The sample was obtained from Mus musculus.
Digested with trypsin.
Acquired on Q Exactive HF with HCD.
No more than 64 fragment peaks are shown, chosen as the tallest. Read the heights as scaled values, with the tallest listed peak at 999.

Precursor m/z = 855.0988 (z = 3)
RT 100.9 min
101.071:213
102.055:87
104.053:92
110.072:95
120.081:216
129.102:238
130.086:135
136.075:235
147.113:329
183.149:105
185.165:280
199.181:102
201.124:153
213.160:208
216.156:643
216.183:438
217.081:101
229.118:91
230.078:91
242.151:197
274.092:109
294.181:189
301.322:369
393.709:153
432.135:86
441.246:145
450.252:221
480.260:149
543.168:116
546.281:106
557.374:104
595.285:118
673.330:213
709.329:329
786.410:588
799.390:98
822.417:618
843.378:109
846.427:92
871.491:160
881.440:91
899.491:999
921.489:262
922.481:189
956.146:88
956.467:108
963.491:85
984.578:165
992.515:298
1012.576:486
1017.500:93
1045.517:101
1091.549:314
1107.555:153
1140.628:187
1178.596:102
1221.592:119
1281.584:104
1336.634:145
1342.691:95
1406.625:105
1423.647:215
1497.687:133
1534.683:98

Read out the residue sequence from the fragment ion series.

A neutral mass of 2562.275 Da follows from the precursor at m/z 855.0988 with charge 3+.

From the C-terminus, the y series, with water plus one proton (19.018) as its origin:
y1 147.113: +128.095 = K
y2 294.181: +147.068 = F
y3 480.260: +186.079 = W
y4 595.285: +115.025 = D
y5 709.329: +114.044 = N
y6 822.417: +113.088 = L/I
y7 921.489: +99.072 = V
y8 992.515: +71.026 = A
y9 1107.555: +115.040 = D
y10 1221.592: +114.037 = N
y11 1336.634: +115.042 = D
y12 1423.647: +87.013 = S
From the final y ion to the whole peptide (MH+): 1139.63 = an unassigned stretch

Stepping through the b ions from the N-terminus, beginning from a proton (1.007):
b 673.330: +672.323 = an unassigned stretch
b 786.410: +113.080 = L/I
b 899.491: +113.081 = L/I
b 1012.576: +113.085 = L/I
b 1140.628: +128.052 = Q
b 1342.691: +202.063 = tentatively A + M, or C + V, or D + S, order unknown

That gives (672.323 Da)LLLQSDNDAVLNDWFK; these steps do not settle the rest. L is written for L/I.

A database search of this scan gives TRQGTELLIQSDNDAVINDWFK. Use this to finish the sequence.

672.323 = TRQGTE (calculated 672.319)
The whole peptide comes to 2562.271 Da, against 2562.275 measured.

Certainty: firm, 99%
Ions assigned:
* 899.491 = b8
* 822.417 = y6
* 786.410 = b7
* 1012.576 = b9
* 709.329 = y5
* 147.113 = y1
* 992.515 = y8
* 185.165 = VI-CO internal
* 921.489 = y7
* 129.102 = y1-H2O
* 450.252 = b8++
* 120.081 = immonium F
* 1423.647 = y12
* 101.071 = immonium Q
* 673.330 = b6
* 213.160 = VI internal
* 242.151 = IQ internal
* 294.181 = y2
* 1140.628 = b10
* 984.578 = a9
* 393.709 = b7++
* 1107.555 = y9
* 480.260 = y3
* 441.246 = b8-H2O++
* 1336.634 = y11
* 130.086 = y1-NH3
* 1221.592 = y10
* 595.285 = y4
* 1406.625 = y12-NH3
* 1534.683 = y13-NH3
* 1342.691 = b12
* 230.078 = DN internal
* 102.055 = immonium E
* 432.135 = SDND internal